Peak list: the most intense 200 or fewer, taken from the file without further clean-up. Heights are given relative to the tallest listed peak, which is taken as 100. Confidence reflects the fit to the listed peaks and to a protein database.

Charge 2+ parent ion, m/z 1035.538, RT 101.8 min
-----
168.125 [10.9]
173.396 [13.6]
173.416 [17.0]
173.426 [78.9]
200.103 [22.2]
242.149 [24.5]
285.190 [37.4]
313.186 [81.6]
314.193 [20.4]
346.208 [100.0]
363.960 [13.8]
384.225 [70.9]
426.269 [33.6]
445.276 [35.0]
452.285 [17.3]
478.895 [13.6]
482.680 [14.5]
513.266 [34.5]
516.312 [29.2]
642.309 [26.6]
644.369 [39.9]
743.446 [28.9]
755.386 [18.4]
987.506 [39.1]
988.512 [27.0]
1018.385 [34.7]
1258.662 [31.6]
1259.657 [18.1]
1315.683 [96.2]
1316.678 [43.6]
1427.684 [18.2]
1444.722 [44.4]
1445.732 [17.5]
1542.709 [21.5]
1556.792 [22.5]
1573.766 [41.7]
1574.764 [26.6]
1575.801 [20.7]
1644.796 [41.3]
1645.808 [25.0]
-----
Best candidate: IAGALAEEGGTLDEVQAVAQK, confident, 99%
Modifications: none; Formula: C88H148N24O33; Share of listed intensity explained: 68%; Cleavages seen: 13 of 20; Observed mass: 2069.061 Da
Fragment assignments:
200.10	int(QA)
242.15	b3
285.19	a4
313.19	b4
314.19	b4 13C
346.21	y3
426.27	b5
445.28	y4
516.31	y5
644.37	y6
743.45	y7
755.39	b8
987.51	y9
988.51	y9 13C
1258.66	y12
1259.66	y12 13C
1315.68	y13
1316.68	y13 13C
1444.72	y14
1445.73	y14 13C
1573.77	y15
1574.76	y15 13C
1644.80	y16
1645.81	y16 13C

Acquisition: Experimental condition: material: cell lysate; treatment: vehicle (DMSO); time: 4 h. Protease: trypsin. The instrument was Orbitrap Fusion.